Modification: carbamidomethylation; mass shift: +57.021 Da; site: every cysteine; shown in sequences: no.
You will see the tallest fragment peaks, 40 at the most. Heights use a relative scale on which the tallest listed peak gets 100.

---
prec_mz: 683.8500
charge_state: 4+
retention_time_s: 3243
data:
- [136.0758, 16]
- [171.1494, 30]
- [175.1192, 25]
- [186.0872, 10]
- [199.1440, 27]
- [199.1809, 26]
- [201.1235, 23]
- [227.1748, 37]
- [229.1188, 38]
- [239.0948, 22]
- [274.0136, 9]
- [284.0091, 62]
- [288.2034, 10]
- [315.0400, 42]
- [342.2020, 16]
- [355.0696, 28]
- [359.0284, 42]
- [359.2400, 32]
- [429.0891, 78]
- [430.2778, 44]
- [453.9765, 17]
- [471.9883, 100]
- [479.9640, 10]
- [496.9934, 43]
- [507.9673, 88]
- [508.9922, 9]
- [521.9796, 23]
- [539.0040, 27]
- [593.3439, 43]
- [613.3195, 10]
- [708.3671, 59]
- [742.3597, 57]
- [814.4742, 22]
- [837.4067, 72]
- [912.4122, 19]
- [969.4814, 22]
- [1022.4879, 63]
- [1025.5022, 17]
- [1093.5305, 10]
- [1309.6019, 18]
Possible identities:
- VVLDGEEVQIDILDTAGQEDYAAIR, probability 90%
Chemical formula: C118H190N30O44
Theoretical neutral mass: 2731.3552 Da
Precursor mass error: +5.7 ppm
Cleavages seen: 14 of 24
Observed mass: 2731.371 Da
Residues whose order the peaks leave open: L3-E6, V8-Q9, I10-L13, D14-T15, G17-Q18
Peak assignments: imm(Y) 136.0758, a_2 171.1494, y_1 175.1192, b_2 199.1440, y_2 288.2034, IDI internal 342.2020, y_3 359.2400, y_4 430.2778, y_5 593.3439, b_6 613.3195, y_6 708.3671, b_7 742.3597, y_7 837.4067, b_9 969.4814, y_9 1022.4879, y_10 1093.5305, y_12 1309.6019

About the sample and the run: The biological material was derived from Homo sapiens. The protein sample was treated with trypsin for digestion. Frag. method: HCD.